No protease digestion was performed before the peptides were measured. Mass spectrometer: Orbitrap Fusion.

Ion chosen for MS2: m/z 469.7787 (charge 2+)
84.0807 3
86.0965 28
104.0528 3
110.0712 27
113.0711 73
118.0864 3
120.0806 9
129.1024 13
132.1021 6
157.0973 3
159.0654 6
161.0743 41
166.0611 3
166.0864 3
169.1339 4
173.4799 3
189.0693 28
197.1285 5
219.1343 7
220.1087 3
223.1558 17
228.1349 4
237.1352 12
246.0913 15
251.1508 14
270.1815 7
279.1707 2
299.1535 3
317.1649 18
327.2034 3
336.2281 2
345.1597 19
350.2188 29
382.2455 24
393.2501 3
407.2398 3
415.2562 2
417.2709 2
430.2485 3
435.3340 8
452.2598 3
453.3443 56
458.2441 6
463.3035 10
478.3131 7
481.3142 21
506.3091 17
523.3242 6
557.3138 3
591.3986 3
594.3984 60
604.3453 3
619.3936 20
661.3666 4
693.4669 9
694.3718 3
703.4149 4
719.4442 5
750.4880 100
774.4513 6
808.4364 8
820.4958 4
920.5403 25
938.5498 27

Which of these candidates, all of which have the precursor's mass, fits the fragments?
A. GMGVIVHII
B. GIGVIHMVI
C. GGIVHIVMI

Answer: A

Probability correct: 0.99
Marked peaks: 132.1021 is y1, 382.2455 is y3, 481.3142 is y4, 594.3984 is y5, 693.4669 is y6, 750.4880 is y7, 189.0693 is b2, 246.0913 is b3, 345.1597 is b4, 458.2441 is b5, 557.3138 is b6, 694.3718 is b7, 463.3035 is y4-H2O, 161.0743 is a2, 317.1649 is a4, 430.2485 is a5, 938.5498 is parent, 129.1024 is GV-CO internal, 157.0973 is GV internal, 223.1558 is HI-CO internal, 237.1352 is VH internal, 251.1508 is HI internal, 270.1815 is GVI internal, 350.2188 is IVH internal, 86.0965 is immonium L/I, 104.0528 is immonium M, 110.0712 is immonium H
Probable co-eluting peptide: VQVPVPVTV/2 at m/z 469.29, with 118.0864 is y1, 219.1343 is y2, 228.1349 is b2, 327.2034 is b3, 415.2562 is y4, 523.3242 is b5, 719.4442 is b7, 820.4958 is b8